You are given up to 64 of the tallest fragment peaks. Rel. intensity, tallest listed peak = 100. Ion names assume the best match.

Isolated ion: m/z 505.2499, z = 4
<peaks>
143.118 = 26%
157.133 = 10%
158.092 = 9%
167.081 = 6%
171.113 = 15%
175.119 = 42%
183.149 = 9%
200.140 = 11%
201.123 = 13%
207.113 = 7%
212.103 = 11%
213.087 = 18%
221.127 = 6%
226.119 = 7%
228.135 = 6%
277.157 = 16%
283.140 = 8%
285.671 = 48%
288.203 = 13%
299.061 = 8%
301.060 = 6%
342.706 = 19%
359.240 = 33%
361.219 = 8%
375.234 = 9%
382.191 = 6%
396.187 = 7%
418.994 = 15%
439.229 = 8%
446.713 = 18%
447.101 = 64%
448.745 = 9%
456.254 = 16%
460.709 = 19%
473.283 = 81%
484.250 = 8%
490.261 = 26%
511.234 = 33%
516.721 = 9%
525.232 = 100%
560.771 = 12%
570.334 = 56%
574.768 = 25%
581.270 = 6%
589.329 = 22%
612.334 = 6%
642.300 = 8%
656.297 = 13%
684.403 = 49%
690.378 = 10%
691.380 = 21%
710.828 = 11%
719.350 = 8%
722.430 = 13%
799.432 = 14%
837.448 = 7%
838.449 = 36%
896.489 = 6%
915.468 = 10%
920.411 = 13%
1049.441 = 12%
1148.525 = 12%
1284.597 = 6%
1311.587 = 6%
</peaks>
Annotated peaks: y(1) at 175.119; y(2) at 288.203; y(3) at 359.240; y(4) at 473.283; y(5) at 570.334; y(5)++ at 285.671; b(2) at 228.135; b(9) at 920.411; b(11) at 1148.525; b(12) at 1311.587; y(1)-NH3 at 158.092; y(4)-NH3 at 456.254; y(5)-NH3++ at 277.157; a(2) at 200.140; int PNA at 283.140
Putative IDs:
1. NIAIGGVQEEVYHPNALR plus a calcium ion in place of two protons (+37.947 Da), site not determined (fairly high)
Source protein: Aquaporin TIP1-2 (TIP1-2, Q41963)

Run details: Taxonomy: Arabidopsis thaliana. Experimental condition: treatment: bait: anti-FLAG immunoprecipitation; extract: anti-FLAG immunoprecipitate. Protease used: trypsin. Fragmentation was carried out by HCD, with Q Exactive as the instrument.